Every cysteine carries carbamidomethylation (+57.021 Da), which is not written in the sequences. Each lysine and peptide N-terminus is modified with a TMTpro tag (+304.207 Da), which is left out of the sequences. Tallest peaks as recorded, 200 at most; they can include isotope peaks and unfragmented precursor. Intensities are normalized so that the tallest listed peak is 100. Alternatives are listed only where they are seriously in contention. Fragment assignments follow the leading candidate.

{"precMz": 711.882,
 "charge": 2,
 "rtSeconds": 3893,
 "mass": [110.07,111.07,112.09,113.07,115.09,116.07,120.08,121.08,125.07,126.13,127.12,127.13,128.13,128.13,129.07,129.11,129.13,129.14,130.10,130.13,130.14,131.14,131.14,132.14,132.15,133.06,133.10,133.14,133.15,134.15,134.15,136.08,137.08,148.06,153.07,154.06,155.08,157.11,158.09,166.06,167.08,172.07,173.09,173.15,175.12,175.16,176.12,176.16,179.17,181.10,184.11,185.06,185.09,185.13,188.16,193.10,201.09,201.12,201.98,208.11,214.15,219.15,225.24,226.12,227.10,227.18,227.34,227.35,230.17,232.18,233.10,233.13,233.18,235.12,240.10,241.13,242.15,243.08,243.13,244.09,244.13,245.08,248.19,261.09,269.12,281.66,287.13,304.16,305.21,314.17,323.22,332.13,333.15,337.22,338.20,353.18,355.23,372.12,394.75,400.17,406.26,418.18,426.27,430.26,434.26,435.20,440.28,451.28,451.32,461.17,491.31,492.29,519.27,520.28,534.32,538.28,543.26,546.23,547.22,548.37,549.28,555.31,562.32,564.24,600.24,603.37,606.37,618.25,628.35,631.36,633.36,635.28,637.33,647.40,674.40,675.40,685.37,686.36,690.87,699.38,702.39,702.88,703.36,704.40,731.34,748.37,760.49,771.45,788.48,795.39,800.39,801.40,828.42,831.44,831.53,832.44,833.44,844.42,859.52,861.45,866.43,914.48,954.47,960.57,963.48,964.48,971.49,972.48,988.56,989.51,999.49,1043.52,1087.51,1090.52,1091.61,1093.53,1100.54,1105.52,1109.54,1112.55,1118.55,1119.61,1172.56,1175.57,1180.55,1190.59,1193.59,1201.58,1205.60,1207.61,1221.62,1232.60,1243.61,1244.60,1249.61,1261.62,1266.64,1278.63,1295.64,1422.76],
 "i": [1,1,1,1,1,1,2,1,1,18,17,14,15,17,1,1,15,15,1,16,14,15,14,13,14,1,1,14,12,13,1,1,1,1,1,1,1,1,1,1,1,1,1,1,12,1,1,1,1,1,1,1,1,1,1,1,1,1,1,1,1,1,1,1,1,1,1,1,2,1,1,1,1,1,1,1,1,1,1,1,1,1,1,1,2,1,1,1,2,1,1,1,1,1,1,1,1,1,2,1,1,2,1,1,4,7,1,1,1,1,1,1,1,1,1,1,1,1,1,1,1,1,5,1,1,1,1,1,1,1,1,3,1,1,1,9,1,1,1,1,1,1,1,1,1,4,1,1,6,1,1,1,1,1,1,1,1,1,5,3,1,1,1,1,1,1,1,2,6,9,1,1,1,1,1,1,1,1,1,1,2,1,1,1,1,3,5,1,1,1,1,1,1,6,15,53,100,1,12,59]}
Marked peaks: 175.12: y(1), 304.16: y(2), 435.20: y(3), 564.24: y(4), 635.28: y(5), 748.37: y(6), 861.45: y(7), 989.51: y(8), 434.26: b(1), 562.32: b(2), 675.40: b(3), 788.48: b(4), 859.52: b(5), 988.56: b(6), 1119.61: b(7), 157.11: y(1)-H2O, 158.09: y(1)-NH3, 287.13: y(2)-NH3, 418.18: y(3)-NH3, 546.23: y(4)-H2O, 547.22: y(4)-NH3, 618.25: y(5)-NH3, 731.34: y(6)-NH3, 844.42: y(7)-NH3, 971.49: y(8)-H2O, 972.48: y(8)-NH3, 771.45: b(4)-NH3, 406.26: a(1), 534.32: a(2), 647.40: a(3), 760.49: a(4), 831.53: a(5), 960.57: a(6), 1091.61: a(7), 702.88: p-H2O^2, 703.36: p-NH3^2, 1422.76: p, 314.17: LAE internal, 332.13: AEM internal, 355.23: QLL internal, 426.27: QLLA internal, 461.17: AEME internal, 112.09: imm. R-NH3, 129.11: imm. R, 305.21: intact tag, 126.13: reporter, 127.12: reporter, 127.13: reporter, 128.13: reporter, 128.13: reporter, 129.13: reporter, 129.14: reporter, 130.13: reporter, 130.14: reporter, 131.14: reporter, 131.14: reporter, 132.14: reporter, 132.15: reporter, 133.14: reporter, 133.15: reporter, 134.15: reporter, 134.15: reporter, 176.12: y(1) 13C
Assignment: EQLLAEMER
Confidence in the match: 99%
Alternatives: none
Modified residues: only the fixed ones
Molecular formula: C54[13C]7H104N14[15N]2O20S
Share of listed intensity explained: 61%
Cleavages seen: 8 of 8
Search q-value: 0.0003
Observed mass: 1421.749 Da

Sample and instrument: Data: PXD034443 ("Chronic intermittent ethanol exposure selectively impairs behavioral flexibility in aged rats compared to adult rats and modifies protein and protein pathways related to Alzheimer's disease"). The sample originates from Rattus norvegicus. The sample: material: hippocampus; time: young adult (8 weeks old at start); tmt mix: ethanol gavage and water gavage rats; fraction: 15. The enzyme used for digestion was trypsin. Data were collected on Q Exactive HF.